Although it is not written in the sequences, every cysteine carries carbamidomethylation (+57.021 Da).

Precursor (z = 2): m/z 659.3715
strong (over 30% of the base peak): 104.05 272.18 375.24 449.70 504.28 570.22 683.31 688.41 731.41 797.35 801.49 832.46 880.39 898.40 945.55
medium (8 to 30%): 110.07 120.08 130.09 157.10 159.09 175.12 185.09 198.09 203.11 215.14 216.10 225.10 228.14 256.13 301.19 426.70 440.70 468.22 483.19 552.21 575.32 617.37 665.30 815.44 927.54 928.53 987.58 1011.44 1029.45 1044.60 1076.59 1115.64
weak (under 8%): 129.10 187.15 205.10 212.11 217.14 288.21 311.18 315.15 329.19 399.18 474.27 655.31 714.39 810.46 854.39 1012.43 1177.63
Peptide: TTAGWLITELGR
Estimated confidence: 0.90
Alternatives: n/a
Modifications: none
Calculated monoisotopic mass: 1316.7089 Da
Intensity explained: 18%
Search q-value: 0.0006
From protein: Cytochrome ubiquinol oxidase subunit I (RAK27_00755, A0AAW9JXV2)
Location: 381-392
Taxon: Carnobacterium maltaromaticum
Precursor neutral mass: 1316.728 Da
Order not fixed by the main ion series: E9-G11
Peak labels: 175.12 y1, 474.27 y4, 575.32 y5, 688.41 y6, 801.49 y7, 987.58 y8, 1044.60 y9, 1115.64 y10, 203.11 b2, 185.09 b2-H2O, 256.13 b3-H2O, 159.09 imm(W)

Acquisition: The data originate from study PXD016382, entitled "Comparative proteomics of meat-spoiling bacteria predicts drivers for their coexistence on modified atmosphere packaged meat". Experimental condition: material: bacterial cells; medium: meat simulation medium; time: exponential growth phase. The protein sample was treated with trypsin for digestion. Acquired on Q Exactive HF-X with HCD.